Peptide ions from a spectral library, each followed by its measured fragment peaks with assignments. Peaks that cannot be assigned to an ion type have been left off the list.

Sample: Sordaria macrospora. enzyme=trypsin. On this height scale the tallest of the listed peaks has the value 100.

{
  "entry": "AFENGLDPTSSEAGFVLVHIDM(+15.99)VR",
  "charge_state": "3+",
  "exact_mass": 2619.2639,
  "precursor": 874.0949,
  "msms": [[191.118,60,"a2"],[219.113,43,"b2"],[277.118,10,"internal FE"],[283.103,8,"internal ENG-18"],[285.155,9,"internal NGL"],[286.138,12,"internal GLD"],[301.114,9,"internal ENG"],[348.156,9,"b3"],[400.184,10,"internal NGLD"],[421.222,14,"y3"],[502.195,27,"b5-17"],[519.219,13,"b5"],[536.250,23,"y4"],[573.252,9,"internal PTSSEA"],[615.271,8,"b6-17"],[649.331,20,"y5"],[722.392,36,"y6-64"],[730.310,9,"b7-17"],[786.388,100,"y6"],[821.461,20,"y7-64"],[885.461,52,"y7"],[928.972,11,"y17-17^2"],[934.548,27,"y8-64"],[937.481,51,"y17^2"],[998.546,56,"y8"],[1033.619,19,"y9-64"],[1097.612,36,"y9"],[1244.682,15,"y10"],[1301.707,29,"y11"],[1308.740,22,"y12-64"],[1372.749,17,"y12"],[1501.771,9,"y13"],[1809.946,42,"y17-64"],[1988.967,89,"y18"]]
}
ID confidence: near certain

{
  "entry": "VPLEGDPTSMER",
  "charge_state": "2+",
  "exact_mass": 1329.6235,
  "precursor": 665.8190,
  "msms": [[102.055,2,"immonium E"],[159.076,3,"internal EG-28"],[169.134,15,"a2"],[175.119,7,"y1"],[183.149,31,"internal PL-28"],[187.071,1,"internal EG"],[197.128,22,"b2"],[211.144,21,"internal PL"],[215.139,2,"internal LE-28"],[243.135,4,"internal LE"],[292.201,2,"b3-18"],[302.098,1,"internal EGD"],[304.160,1,"y2"],[310.212,4,"b3"],[340.186,15,"internal PLE"],[360.672,1,"y6^2"],[397.207,3,"internal PLEG"],[415.183,2,"internal LEGD"],[439.252,7,"b4"],[607.275,4,"y11-18^2"],[611.301,7,"b6"],[616.285,43,"y11^2"],[656.806,2,"precursor-18^2"],[702.321,3,"y6-18"],[703.304,2,"y6-17"],[720.334,100,"y6"],[835.361,7,"y7"],[892.383,38,"y8"],[1003.409,5,"y9-18"],[1021.427,61,"y9"],[1134.510,46,"y10"],[1231.574,7,"y11"]]
}
ID confidence: near certain

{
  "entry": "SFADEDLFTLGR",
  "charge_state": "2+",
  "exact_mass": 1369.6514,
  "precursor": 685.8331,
  "msms": [[102.056,2,"immonium E"],[120.081,17,"immonium F"],[159.077,1,"internal AD-28"],[175.119,5,"y1"],[187.071,8,"internal AD"],[207.113,100,"a2"],[215.138,1,"internal TL"],[217.081,1,"internal DE-28"],[232.140,10,"y2"],[235.108,39,"b2"],[245.077,4,"internal DE"],[306.147,6,"b3"],[316.116,2,"internal ADE"],[345.225,5,"y3"],[360.105,2,"internal DED"],[421.169,2,"b4"],[446.272,17,"y4"],[593.342,29,"y5"],[706.427,25,"y6"],[821.451,29,"y7"],[932.488,4,"y8-18"],[950.497,26,"y8"],[1065.518,42,"y9"],[1136.560,69,"y10"]]
}
ID confidence: near certain

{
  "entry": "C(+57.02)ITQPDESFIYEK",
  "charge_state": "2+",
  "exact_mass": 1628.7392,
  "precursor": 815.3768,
  "msms": [[129.103,7,"y1-18"],[130.086,2,"y1-17"],[133.043,7,"a1"],[136.076,5,"immonium Y"],[147.113,4,"y1"],[212.103,2,"internal TQ-18"],[215.140,2,"internal IT"],[230.113,8,"internal TQ"],[246.127,94,"a2"],[258.145,3,"y2-18"],[274.122,33,"b2"],[276.155,5,"y2"],[342.130,8,"internal PDE"],[357.159,15,"b3-18"],[375.170,20,"b3"],[429.164,2,"internal PDES"],[439.217,14,"y3"],[485.216,6,"b4-18"],[503.227,3,"b4"],[552.305,7,"y4"],[564.264,2,"y9^2"],[576.229,9,"internal PDESF"],[689.317,7,"internal PDESFI"],[699.366,2,"y5"],[786.405,7,"y6"],[897.431,2,"y7-18"],[915.449,7,"y7"],[1012.475,2,"y8-18"],[1030.463,6,"y8"],[1109.508,5,"y9-18"],[1127.529,100,"y9"],[1237.555,7,"y10-18"],[1238.558,7,"y10-17"],[1255.559,2,"y10"],[1356.636,31,"y11"]]
}
ID confidence: near certain

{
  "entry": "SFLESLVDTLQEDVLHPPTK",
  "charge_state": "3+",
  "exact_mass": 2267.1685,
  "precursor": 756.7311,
  "msms": [[173.128,6,"internal SL-28"],[185.164,2,"internal LV-28"],[199.071,3,"internal ES-18"],[201.123,7,"internal SL"],[207.113,91,"a2"],[213.159,2,"internal LV"],[215.139,7,"internal TL"],[217.081,4,"internal ES"],[235.107,53,"b2"],[243.133,14,"internal LE"],[298.140,2,"internal VDT-18"],[300.192,2,"internal SLV"],[312.155,13,"internal LES-18"],[316.150,3,"internal VDT"],[330.165,12,"internal LES"],[345.212,7,"y3"],[348.191,11,"b3"],[424.256,6,"y4-18"],[425.241,3,"y4-17"],[429.232,4,"internal ESLV"],[442.266,100,"y4"],[477.234,3,"b4"],[561.311,4,"y5-18"],[579.324,13,"y5"],[659.336,2,"b6-18"],[692.409,9,"y6"],[791.481,8,"y7"],[906.504,12,"y8"],[1035.546,20,"y9"],[1145.584,4,"y10-18"],[1146.582,12,"y10-17"],[1163.606,25,"y10"],[1276.688,11,"y11"],[1475.727,3,"y13-17"],[1492.769,10,"y13"],[1493.763,15,"y13 13C"],[1591.828,4,"y14"],[2034.057,4,"y18"]]
}
ID confidence: near certain

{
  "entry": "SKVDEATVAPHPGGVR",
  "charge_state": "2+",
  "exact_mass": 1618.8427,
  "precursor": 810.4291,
  "msms": [[175.119,7,"y1"],[198.124,4,"b2-18"],[216.134,19,"b2"],[245.077,1,"internal DE"],[297.192,8,"b3-18"],[315.202,13,"b3"],[344.143,1,"internal VDE"],[388.232,2,"y4"],[415.182,2,"internal VDEA"],[430.228,13,"b4"],[468.253,2,"y5-17"],[485.283,36,"y5"],[541.264,2,"b5-18"],[559.273,8,"b5"],[612.299,2,"b6-18"],[622.340,6,"y6"],[630.309,14,"b6"],[653.339,3,"y13^2"],[693.862,1,"y14-18^2"],[702.868,7,"y14^2"],[713.348,6,"b7-18"],[719.394,100,"y7"],[731.360,11,"b7"],[790.427,88,"y8"],[801.427,9,"precursor-18^2"],[812.410,11,"b8-18"],[830.425,17,"b8"],[883.449,10,"b9-18"],[889.499,35,"y9"],[901.466,19,"b9"],[990.548,54,"y10"],[1061.585,38,"y11"],[1117.573,2,"b11-18"],[1135.579,13,"b11"],[1172.614,3,"y12-18"],[1190.632,24,"y12"],[1287.647,2,"y13-18"],[1305.649,42,"y13"],[1404.724,24,"y14"],[1445.749,3,"b15"]]
}
ID confidence: near certain